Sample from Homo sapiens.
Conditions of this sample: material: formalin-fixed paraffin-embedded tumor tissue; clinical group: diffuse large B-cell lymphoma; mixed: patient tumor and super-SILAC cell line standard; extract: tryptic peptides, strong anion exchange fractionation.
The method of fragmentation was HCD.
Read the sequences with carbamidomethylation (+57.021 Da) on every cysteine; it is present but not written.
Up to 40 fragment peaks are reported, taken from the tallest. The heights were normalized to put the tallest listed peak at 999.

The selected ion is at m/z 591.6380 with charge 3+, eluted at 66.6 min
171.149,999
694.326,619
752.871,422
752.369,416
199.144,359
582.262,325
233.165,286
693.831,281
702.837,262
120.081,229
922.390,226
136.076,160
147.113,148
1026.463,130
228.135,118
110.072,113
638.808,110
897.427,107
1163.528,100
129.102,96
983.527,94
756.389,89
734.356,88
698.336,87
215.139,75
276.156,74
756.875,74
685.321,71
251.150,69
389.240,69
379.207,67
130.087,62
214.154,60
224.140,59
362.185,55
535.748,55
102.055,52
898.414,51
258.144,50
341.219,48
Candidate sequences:
1. [Acetyl]-KVVQLHEYSEELEK [0.85]
Formula: C79H125N19O27 | Monoisotopic mass: 1771.8992 Da | Precursor mass error: -4.0 ppm | Share of listed intensity explained: 78% | Cleavages seen: 10 of 13 | Protein's organism: Homo sapiens | Neutral mass: 1771.892 Da
Identified fragments:
| m/z | ion |
|---|---|
| 102.055 | Imm-E |
| 110.072 | Imm-H |
| 129.102 | y1-H2O |
| 130.087 | y1-NH3 |
| 136.076 | Imm-Y |
| 147.113 | y1 |
| 171.149 | int VV-CO |
| 199.144 | int VV |
| 228.135 | int VQ |
| 251.150 | int LH |
| 258.144 | y2-H2O |
| 276.156 | y2 |
| 341.219 | int VQL |
| 379.207 | int QLH |
| 389.240 | y3 |
| 582.262 | y9++ |
| 638.808 | y10++ |
| 693.831 | y11-H2O++ |
| 694.326 | y11-NH3++ |
| 702.837 | y11++ |
| 734.356 | y6 |
| 752.369 | y12++ |
| 752.871 | y12++ M+1 |
| 897.427 | y7 |
| 1026.463 | y8 |
| 1163.528 | y9 |